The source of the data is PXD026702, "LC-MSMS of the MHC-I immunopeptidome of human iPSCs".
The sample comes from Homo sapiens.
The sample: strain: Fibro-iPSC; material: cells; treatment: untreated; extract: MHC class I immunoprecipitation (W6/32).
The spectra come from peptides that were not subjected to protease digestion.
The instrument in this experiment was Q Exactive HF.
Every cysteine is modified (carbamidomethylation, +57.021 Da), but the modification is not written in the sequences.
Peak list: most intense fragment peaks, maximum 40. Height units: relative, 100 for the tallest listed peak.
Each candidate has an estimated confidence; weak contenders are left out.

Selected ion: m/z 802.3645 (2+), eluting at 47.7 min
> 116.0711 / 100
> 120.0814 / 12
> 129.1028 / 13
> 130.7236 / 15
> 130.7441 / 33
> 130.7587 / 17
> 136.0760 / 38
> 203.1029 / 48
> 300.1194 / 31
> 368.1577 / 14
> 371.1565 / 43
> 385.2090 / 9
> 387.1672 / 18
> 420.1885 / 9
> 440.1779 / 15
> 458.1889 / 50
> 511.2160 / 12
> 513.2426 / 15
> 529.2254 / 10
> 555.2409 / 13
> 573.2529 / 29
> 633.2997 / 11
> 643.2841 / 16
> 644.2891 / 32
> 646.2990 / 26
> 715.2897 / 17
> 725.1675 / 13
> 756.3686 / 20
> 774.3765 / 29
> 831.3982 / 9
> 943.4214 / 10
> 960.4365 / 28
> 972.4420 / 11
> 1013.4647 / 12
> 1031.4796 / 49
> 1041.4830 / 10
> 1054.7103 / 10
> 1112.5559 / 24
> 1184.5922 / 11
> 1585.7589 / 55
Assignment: EFQQQLGEAPSDASP [0.99]
Mods: none
Molecular formula: C68H102N18O27
Theoretical neutral mass: 1602.7162 Da
Mass error: -1.1 ppm
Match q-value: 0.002
Order taken from the database: E1-L6, P10-A13
Interpreted peaks:
m/z 116.0711: y1
m/z 203.1029: y2
m/z 573.2529: y6
m/z 644.2891: y7
m/z 774.3765: b6
m/z 831.3982: b7
m/z 960.4365: b8
m/z 1031.4796: b9
m/z 371.1565: y4-H2O
m/z 458.1889: y5-H2O
m/z 555.2409: y6-H2O
m/z 387.1672: b3-H2O
m/z 643.2841: b5-H2O
m/z 756.3686: b6-H2O
m/z 1013.4647: b9-H2O
m/z 300.1194: internal PSD
m/z 120.0814: Imm-F